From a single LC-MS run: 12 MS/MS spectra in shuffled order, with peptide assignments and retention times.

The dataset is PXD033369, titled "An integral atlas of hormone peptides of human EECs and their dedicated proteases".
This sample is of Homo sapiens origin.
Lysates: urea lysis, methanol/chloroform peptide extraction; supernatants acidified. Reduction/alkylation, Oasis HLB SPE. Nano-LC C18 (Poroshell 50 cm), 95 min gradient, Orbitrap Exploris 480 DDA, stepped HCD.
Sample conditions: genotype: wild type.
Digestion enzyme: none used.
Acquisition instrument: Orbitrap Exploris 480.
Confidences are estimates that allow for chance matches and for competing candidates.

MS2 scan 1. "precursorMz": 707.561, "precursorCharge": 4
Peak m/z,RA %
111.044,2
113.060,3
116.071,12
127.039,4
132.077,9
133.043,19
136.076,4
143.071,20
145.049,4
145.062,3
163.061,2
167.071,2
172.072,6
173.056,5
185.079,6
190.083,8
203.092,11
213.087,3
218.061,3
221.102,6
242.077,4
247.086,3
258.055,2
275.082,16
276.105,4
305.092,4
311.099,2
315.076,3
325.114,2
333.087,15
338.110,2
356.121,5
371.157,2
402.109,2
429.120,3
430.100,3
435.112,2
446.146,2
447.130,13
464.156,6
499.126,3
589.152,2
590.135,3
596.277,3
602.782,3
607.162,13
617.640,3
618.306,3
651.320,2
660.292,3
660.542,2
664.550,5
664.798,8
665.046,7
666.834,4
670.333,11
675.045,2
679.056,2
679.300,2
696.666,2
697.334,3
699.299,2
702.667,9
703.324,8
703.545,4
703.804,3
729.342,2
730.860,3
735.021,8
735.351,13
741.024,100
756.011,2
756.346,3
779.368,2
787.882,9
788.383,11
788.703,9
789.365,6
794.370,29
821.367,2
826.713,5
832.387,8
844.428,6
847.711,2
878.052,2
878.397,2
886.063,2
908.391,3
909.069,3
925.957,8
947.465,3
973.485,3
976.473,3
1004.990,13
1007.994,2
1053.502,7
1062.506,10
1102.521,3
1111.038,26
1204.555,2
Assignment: DGC[Carbamidomethyl]NC[Carbamidomethyl]PDGTYLNQKGEC[Carbamidomethyl]VRKAQC[Carbamidomethyl]P (0.99)
Ions assigned: y1 (116.07), immonium C(cam) (133.04), immonium Y (136.08), a2 (145.06), b2 (173.06), internal PD (213.09), internal GC[Carbamidomethyl] (218.06), internal C[Carbamidomethyl]N-CO (247.09), internal C[Carbamidomethyl]N (275.08), y2 (276.11), a3 (305.09), b3-H2O (315.08), b3 (333.09), internal PDGT (371.16), b4-H2O (429.12), b4-NH3 (430.10), internal C[Carbamidomethyl]NC[Carbamidomethyl] (435.11), b4 (447.13), b5-H2O (589.15), b5-NH3 (590.14), y10^2 (602.78), b5 (607.16), y15^3 (617.64), y16^3 (651.32), y22^4 (664.55), y22^4 13C (664.80), y22^4 13C2 (665.05), y11^2 (666.83), y17^3 (670.33), y12^2 (730.86), y19^3 (741.02), y13-NH3^2 (779.37), y13^2 (787.88), y13^2 13C (788.38), y20^3 (794.37), y21^3 (832.39), y14^2 (844.43), y15^2 (925.96), y16^2 (976.47), y17^2 (1004.99), y18-H2O^2 (1053.50), y18^2 (1062.51), y19-NH3^2 (1102.52), y19^2 (1111.04), y10 (1204.56)
tR = 25.5 min

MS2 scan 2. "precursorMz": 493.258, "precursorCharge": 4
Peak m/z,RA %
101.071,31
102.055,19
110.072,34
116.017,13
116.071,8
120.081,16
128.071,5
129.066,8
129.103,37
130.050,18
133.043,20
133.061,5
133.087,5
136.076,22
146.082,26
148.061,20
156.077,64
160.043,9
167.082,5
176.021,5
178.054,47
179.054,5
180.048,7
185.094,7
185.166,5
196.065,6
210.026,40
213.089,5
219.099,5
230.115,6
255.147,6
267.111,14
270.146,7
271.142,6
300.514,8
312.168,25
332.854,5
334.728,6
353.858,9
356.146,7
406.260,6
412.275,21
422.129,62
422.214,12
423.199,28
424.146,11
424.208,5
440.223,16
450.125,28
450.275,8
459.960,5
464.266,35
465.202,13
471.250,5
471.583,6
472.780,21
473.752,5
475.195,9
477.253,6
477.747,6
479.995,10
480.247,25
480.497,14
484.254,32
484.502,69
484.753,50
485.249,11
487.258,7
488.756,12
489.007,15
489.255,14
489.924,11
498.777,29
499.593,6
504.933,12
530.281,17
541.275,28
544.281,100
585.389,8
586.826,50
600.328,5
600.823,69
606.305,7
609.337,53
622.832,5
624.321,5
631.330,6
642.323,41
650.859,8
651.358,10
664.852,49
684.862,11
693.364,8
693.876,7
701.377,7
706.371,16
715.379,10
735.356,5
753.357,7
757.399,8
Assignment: LRELRC[Carbamidomethyl]VC[Carbamidomethyl]LQTTQGVH (0.99)
Ions assigned: immonium Q (101.07), immonium E (102.06), immonium H (110.07), immonium C(cam) (133.04), y1 (156.08), y2 (255.15), y5^2 (271.14), y3 (312.17), y4-H2O (422.21), y4-NH3 (423.20), y4 (440.22), b7^2 (464.27), b11^3 (477.25), p-H2O^4 (488.76), p-NH3^4 (489.01), p-NH3^4 13C (489.26), y5 (541.28), b8^2 (544.28), b9^2 (600.82), y6 (642.32), b10^2 (664.85), b11-H2O^2 (706.37), b11^2 (715.38), y7-NH3 (753.36)
tR = 35.3 min

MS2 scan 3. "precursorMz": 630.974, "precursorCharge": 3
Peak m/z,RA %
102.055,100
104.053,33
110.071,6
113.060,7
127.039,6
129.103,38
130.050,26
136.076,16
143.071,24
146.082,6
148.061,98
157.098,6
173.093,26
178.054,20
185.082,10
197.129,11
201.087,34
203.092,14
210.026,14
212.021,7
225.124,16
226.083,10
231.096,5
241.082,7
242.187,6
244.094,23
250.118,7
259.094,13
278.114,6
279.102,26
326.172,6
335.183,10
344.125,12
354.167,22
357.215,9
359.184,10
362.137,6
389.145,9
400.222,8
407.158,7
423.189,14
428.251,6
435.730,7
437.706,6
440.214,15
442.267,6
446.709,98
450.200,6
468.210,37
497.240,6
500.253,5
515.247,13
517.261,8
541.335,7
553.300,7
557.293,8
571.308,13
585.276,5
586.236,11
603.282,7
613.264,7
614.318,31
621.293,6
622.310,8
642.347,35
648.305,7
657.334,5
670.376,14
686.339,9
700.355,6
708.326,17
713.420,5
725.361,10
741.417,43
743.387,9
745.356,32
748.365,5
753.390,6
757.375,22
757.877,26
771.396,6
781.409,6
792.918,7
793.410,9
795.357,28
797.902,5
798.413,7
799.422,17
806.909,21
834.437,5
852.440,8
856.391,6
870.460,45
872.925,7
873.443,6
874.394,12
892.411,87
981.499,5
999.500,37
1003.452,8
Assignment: AELKEAVEEPSSKDVME (0.99)
Ions assigned: immonium E (102.06), immonium M (104.05), y1-H2O (130.05), y1 (148.06), a2 (173.09), b2 (201.09), internal EE-H2O (241.08), internal LK (242.19), internal EE (259.09), y2 (279.10), internal PSSK (400.22), internal KEAV (428.25), b8^2 (435.73), y8-H2O^2 (437.71), b4 (442.27), y8^2 (446.71), b9^2 (500.25), internal PSSKD (515.25), b5-H2O (553.30), b5 (571.31), y5-H2O (603.28), internal PSSKDV (614.32), y5 (621.29), b6 (642.35), y6 (708.33), a7 (713.42), b7 (741.42), b14-H2O^2 (748.37), b14^2 (757.38), b14^2 13C (757.88), y7 (795.36), b15-H2O^2 (797.90), b15^2 (806.91), b8 (870.46), y8-H2O (874.39), y8 (892.41), b9-H2O (981.50), b9 (999.50), y9-H2O (1003.45)
tR = 35.1 min

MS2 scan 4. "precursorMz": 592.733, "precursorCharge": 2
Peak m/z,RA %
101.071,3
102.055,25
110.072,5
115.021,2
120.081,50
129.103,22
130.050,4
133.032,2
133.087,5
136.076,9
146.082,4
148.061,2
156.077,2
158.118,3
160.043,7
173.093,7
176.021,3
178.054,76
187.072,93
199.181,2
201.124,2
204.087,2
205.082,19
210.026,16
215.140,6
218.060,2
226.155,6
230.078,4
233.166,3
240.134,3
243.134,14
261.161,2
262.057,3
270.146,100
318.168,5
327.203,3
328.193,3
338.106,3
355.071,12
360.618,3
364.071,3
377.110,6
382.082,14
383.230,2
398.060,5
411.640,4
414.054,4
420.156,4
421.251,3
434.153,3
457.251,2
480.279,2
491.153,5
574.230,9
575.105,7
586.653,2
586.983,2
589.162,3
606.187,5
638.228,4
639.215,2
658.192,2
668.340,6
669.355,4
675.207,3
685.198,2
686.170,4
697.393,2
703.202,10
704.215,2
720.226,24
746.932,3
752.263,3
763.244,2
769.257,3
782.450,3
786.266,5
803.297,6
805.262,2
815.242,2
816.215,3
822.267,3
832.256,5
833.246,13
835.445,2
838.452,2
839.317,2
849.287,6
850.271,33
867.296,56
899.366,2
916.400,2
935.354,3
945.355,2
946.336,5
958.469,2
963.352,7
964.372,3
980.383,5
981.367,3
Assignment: DNM[Oxidation]NDNFLEG (0.99)
Ions assigned: immonium E (102.06), immonium F (120.08), y2-H2O (187.07), y2 (205.08), b2 (230.08), y3 (318.17), b3 (377.11), b4 (491.15), b5-NH3 (589.16), b5 (606.19), b6-NH3 (703.20), b6 (720.23), b7-CH4SO (803.30), b7-H2O (849.29), b7-NH3 (850.27), b7 (867.30), b8-NH3 (963.35), b8 (980.38)
tR = 43.7 min

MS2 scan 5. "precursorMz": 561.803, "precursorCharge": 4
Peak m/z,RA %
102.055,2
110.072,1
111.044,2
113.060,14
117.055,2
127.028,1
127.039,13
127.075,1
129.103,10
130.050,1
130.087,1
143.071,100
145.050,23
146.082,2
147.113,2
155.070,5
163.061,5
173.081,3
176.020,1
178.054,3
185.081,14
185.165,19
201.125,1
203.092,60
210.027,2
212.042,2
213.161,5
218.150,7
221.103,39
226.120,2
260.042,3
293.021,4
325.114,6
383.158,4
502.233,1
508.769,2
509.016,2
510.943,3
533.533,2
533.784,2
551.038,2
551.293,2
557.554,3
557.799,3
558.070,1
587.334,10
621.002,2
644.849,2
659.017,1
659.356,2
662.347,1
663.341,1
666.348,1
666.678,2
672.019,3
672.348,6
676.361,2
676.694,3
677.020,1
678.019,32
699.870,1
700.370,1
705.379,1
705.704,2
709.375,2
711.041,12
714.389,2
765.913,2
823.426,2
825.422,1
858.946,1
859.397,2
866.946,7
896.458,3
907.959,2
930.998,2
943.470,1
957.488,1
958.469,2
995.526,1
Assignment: LVGNKSDLEDKRQVSVEEAK (0.99)
Ions assigned: immonium E (102.06), y1-H2O (129.10), y1-NH3 (130.09), y1 (147.11), a2 (185.17), y2-NH3 (201.13), b2 (213.16), y2 (218.15), y18^4 (508.77), y18^4 13C (509.02), y13^3 (510.94), y19^4 (533.53), y19^4 13C (533.78), p-NH3^4 (557.55), y10^2 (587.33), y16^3 (621.00), y11^2 (644.85), y17^3 (659.02), y17^3 13C (659.36), y6 (662.35), b18^3 (676.36), b18^3 13C (676.69), y18^3 (678.02), y12-H2O^2 (700.37), y12^2 (709.38), y19^3 (711.04), b7 (714.39), y13^2 (765.91), y14^2 (823.43), y15^2 (866.95), y16^2 (931.00)
tR = 19.8 min

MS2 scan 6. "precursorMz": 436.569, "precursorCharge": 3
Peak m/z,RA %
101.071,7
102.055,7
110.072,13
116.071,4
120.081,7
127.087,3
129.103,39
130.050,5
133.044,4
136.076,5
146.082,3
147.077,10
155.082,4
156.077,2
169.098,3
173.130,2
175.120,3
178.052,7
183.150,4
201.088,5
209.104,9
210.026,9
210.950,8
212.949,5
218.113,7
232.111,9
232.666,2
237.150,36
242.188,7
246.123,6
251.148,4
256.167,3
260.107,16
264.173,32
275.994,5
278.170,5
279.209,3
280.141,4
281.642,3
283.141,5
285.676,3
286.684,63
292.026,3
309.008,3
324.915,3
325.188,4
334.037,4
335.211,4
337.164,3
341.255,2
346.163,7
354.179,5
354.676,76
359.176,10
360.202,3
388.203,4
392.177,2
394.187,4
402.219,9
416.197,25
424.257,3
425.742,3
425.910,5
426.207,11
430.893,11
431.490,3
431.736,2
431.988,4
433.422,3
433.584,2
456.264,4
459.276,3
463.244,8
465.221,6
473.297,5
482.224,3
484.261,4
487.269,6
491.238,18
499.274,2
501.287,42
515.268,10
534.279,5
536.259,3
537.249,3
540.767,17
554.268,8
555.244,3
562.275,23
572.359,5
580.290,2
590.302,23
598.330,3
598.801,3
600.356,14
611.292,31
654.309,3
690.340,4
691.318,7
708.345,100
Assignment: LKC[Carbamidomethyl]VVPGQAHAQ (0.98)
Ions assigned: immonium Q (101.07), immonium H (110.07), y1-NH3 (130.05), immonium C(cam) (133.04), y1 (147.08), y2-NH3 (201.09), y2 (218.11), b2 (242.19), b4^2 (251.15), internal AHA (280.14), internal PGQ (283.14), y3-H2O (337.16), y7-NH3^2 (346.16), internal PGQA (354.18), y7^2 (354.68), internal C[Carbamidomethyl]VV (359.18), internal KC[Carbamidomethyl]V (388.20), internal GQAH (394.19), b3 (402.22), y4 (426.21), p-NH3^3 (430.89), b4-NH3 (484.26), internal KC[Carbamidomethyl]VV (487.27), internal PGQAH (491.24), b4 (501.29), y5-NH3 (537.25), y5 (554.27), internal PGQAHA (562.28), a5 (572.36), b5 (600.36), y6 (611.29), y7-NH3 (691.32), y7 (708.35)
tR = 19.6 min

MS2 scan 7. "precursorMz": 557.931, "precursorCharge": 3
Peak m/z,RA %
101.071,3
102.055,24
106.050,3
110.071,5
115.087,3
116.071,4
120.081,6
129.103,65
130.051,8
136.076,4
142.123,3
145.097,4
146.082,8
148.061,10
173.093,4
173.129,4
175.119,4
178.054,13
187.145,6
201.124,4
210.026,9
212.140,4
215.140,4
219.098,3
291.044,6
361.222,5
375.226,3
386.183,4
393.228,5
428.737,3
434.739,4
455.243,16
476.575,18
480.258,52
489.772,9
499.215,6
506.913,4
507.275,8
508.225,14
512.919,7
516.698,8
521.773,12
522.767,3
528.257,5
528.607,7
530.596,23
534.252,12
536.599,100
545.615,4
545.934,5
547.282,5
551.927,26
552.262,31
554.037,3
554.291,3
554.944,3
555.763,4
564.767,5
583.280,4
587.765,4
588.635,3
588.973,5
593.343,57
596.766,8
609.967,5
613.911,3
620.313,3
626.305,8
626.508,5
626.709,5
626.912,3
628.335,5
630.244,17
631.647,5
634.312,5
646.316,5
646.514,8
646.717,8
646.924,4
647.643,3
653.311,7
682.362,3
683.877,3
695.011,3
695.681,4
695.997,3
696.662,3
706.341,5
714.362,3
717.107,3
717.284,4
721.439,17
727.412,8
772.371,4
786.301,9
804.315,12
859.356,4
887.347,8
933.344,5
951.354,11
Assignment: EDNRDSSM[Oxidation]KLSFRA (0.99)
Ions assigned: a1 (102.06), immonium F (120.08), y6^2 (361.22), internal DNR (386.18), y3 (393.23), y7^2 (434.74), y12^3 (476.58), y4 (480.26), y9-CH4SO^2 (489.77), y9^2 (521.77), p-CH4SO^3 (536.60), p-H2O^3 (551.93), p-NH3^3 (552.26), b10-H2O^2 (587.77), y5 (593.34), b10^2 (596.77), b5 (630.24), y12-CH4SO^2 (682.36), y12^2 (714.36), b6 (717.28), y6 (721.44), b7-H2O (786.30), b7 (804.32), b8-CH4SO (887.35), b8-H2O (933.34), b8 (951.35)
tR = 26.2 min

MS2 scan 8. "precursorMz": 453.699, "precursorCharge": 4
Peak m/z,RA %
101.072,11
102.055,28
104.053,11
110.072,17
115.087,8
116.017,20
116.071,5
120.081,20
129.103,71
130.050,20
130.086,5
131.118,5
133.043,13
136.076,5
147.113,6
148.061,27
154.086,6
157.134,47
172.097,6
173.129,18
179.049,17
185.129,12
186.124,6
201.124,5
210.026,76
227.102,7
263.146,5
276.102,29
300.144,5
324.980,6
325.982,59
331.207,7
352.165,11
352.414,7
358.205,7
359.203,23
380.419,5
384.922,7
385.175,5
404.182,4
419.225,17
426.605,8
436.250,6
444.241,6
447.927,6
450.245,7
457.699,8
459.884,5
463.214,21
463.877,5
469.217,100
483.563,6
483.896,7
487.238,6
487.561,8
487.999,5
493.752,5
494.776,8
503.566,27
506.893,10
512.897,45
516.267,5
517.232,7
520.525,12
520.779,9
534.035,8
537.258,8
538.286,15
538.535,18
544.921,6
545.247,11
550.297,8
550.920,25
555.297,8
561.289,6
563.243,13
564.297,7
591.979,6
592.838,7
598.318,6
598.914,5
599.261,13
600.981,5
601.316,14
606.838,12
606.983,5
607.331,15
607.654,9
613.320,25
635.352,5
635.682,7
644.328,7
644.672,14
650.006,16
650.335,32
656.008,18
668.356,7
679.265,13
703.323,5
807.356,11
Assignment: TRC[Carbamidomethyl]C[Carbamidomethyl]TKPESERMPC[Carbamidomethyl] (0.99)
Ions assigned: immonium E (102.06), immonium M (104.05), immonium C(cam) (133.04), y1 (179.05), y2 (276.10), b6^2 (404.18), b11^3 (469.22), b12^3 (512.90), b8^2 (517.23), b13^3 (545.25), y4 (563.24), b5 (679.27), b11^2 (703.32), b6 (807.36)
tR = 13.8 min

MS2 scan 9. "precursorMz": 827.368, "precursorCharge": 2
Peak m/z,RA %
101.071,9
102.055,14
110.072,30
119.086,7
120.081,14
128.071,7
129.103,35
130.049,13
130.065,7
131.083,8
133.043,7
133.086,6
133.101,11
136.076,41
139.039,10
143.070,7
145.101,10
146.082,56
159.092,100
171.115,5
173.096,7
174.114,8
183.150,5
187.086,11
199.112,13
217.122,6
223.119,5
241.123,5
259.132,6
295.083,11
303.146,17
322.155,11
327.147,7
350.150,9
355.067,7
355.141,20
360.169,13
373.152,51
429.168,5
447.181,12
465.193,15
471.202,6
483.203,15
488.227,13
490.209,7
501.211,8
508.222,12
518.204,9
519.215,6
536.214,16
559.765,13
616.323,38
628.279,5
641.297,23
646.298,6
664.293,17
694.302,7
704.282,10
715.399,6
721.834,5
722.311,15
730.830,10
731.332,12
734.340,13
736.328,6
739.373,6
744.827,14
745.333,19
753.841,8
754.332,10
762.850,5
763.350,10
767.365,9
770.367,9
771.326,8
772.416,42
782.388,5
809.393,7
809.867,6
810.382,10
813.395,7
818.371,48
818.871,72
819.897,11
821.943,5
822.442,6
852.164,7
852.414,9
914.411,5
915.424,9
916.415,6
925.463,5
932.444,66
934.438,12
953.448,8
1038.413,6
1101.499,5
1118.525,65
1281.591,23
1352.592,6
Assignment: EGWYWC[Carbamidomethyl]GVKQGHF (0.99)
Ions assigned: immonium Q (101.07), a1 (102.06), immonium H (110.07), immonium F (120.08), immonium C(cam) (133.04), immonium Y (136.08), immonium W (159.09), y2 (303.15), internal WY-CO (322.16), internal WY (350.15), b3-H2O (355.14), y3 (360.17), b3 (373.15), y4-NH3 (471.20), y4 (488.23), a4 (508.22), b4-H2O (518.20), b4 (536.21), y9^2 (559.77), y5 (616.32), y10^2 (641.30), b5-H2O (704.28), y6 (715.40), y11^2 (734.34), b12^2 (744.83), b12^2 13C (745.33), y12-NH3^2 (754.33), y12^2 (762.85), y7 (772.42), p-H2O^2 (818.37), p-H2O^2 13C (818.87), y8-NH3 (915.42), y8 (932.44), b8 (1038.41), y9-NH3 (1101.50), y9 (1118.53), y10 (1281.59)
tR = 65.3 min

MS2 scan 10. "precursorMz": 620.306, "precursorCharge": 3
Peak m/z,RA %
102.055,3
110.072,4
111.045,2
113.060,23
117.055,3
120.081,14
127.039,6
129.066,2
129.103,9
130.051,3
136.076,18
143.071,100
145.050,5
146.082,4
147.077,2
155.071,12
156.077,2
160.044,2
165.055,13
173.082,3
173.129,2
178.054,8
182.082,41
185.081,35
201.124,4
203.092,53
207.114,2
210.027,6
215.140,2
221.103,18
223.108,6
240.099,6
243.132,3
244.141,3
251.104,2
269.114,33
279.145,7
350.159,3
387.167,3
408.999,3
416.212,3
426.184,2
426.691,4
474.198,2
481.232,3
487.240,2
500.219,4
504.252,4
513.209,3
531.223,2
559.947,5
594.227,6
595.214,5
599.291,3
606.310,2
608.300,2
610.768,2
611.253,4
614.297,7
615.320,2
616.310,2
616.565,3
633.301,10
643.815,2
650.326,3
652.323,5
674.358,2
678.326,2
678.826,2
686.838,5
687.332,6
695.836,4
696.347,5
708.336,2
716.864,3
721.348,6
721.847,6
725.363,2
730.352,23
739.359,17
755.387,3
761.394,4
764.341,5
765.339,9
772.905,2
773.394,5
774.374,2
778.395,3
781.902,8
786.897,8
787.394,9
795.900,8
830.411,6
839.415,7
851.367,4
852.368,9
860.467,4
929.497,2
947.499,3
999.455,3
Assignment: RSPYEKVSAGNGGSSLSY (0.99)
Ions assigned: immonium E (102.06), immonium Y (136.08), y1 (182.08), b2 (244.14), y2-H2O (251.10), y2 (269.11), b4 (504.25), p-H2O^3 (614.30), b5 (633.30), b13-NH3^2 (643.82), b13^2 (652.32), y14^2 (678.33), y14^2 13C (678.83), b14-H2O^2 (686.84), b14-NH3^2 (687.33), b14^2 (695.84), b15-H2O^2 (730.35), b15^2 (739.36), b6 (761.39), b16-H2O^2 (786.90), b16-NH3^2 (787.39), b16^2 (795.90), b17-H2O^2 (830.41), b17^2 (839.42), b7 (860.47), b8-H2O (929.50), b8 (947.50)
tR = 30.8 min

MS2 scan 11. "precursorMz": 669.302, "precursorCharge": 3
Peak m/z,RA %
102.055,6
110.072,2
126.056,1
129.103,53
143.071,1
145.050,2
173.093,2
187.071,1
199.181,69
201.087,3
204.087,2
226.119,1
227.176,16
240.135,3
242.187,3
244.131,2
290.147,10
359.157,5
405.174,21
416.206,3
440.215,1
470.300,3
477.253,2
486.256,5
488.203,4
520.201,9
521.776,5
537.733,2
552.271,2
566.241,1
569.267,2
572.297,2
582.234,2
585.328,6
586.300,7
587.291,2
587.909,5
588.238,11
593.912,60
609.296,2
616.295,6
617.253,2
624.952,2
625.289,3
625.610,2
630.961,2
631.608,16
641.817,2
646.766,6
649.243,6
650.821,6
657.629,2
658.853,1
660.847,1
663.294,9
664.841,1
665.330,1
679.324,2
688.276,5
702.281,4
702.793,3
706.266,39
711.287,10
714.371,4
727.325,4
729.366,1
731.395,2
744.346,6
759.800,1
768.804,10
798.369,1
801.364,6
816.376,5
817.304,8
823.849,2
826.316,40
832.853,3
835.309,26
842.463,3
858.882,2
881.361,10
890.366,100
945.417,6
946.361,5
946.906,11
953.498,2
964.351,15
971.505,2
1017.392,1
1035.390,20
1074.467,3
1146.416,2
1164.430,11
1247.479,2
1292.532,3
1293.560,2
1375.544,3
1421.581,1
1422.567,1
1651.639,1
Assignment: LIKDDEKEAEEGEDDRD (0.99)
Ions assigned: immonium E (102.06), internal EA-CO (173.09), internal EG (187.07), a2 (199.18), internal EA (201.09), b2 (227.18), internal IK (242.19), internal KD (244.13), y2 (290.15), internal KDD (359.16), y3 (405.17), b4 (470.30), b8-H2O^2 (477.25), b8^2 (486.26), internal KDDE (488.20), y4 (520.20), b9^2 (521.78), b5 (585.33), b10^2 (586.30), y15^3 (593.91), y16^3 (631.61), b11-H2O^2 (641.82), y11^2 (646.77), y5 (649.24), b11^2 (650.82), p-H2O^3 (663.29), b12^2 (679.32), y12-H2O^2 (702.28), y6 (706.27), y12^2 (711.29), b6 (714.37), y13-H2O^2 (759.80), y13^2 (768.80), b14^2 (801.36), y7-H2O (817.30), y14^2 (826.32), y7 (835.31), b7 (842.46), b15^2 (858.88), y15-H2O^2 (881.36), y15^2 (890.37), y16^2 (946.91), b8-H2O (953.50), y8 (964.35), b8 (971.51), y9-H2O (1017.39), y9 (1035.39), y10-H2O (1146.42), y10 (1164.43), y11 (1292.53), y12 (1421.58), y14 (1651.64)
tR = 14.2 min

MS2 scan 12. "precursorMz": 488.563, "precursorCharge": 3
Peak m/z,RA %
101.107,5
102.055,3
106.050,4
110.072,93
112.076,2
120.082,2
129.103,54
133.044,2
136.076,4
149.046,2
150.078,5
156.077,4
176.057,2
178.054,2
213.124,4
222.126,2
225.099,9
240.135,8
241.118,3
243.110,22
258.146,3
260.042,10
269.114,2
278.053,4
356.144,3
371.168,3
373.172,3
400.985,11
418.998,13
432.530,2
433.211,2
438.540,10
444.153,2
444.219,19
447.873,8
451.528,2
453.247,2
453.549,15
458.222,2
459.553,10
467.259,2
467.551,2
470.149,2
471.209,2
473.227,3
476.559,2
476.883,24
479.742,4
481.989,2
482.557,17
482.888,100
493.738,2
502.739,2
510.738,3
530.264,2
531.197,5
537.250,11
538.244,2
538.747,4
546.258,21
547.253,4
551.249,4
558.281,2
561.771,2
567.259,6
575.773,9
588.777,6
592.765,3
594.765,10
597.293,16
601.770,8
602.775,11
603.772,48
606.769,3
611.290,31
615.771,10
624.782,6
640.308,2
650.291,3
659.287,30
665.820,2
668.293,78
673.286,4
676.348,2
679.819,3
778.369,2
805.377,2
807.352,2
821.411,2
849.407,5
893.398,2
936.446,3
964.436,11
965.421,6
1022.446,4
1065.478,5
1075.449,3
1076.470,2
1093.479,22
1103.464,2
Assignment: KEDAGRYLC[Carbamidomethyl]GAHS (0.99)
Ions assigned: a1 (101.11), immonium E (102.06), y1 (106.05), immonium H (110.07), immonium C(cam) (133.04), immonium Y (136.08), y2-H2O (225.10), b2-H2O (240.14), b2-NH3 (241.12), y2 (243.11), b2 (258.15), b3-NH3 (356.14), y4 (371.17), b3 (373.17), y8-H2O^2 (473.23), p-H2O^3 (482.56), p-NH3^3 (482.89), y9^2 (510.74), y5 (531.20), y10-H2O^2 (537.25), b9-NH3^2 (538.75), y10^2 (546.26), b10-NH3^2 (567.26), b10^2 (575.77), y11-H2O^2 (594.77), b11-NH3^2 (602.78), y11^2 (603.77), b11^2 (611.29), b6-NH3 (640.31), y12-H2O^2 (659.29), y12^2 (668.29), b12^2 (679.82), y7 (807.35)
tR = 17.1 min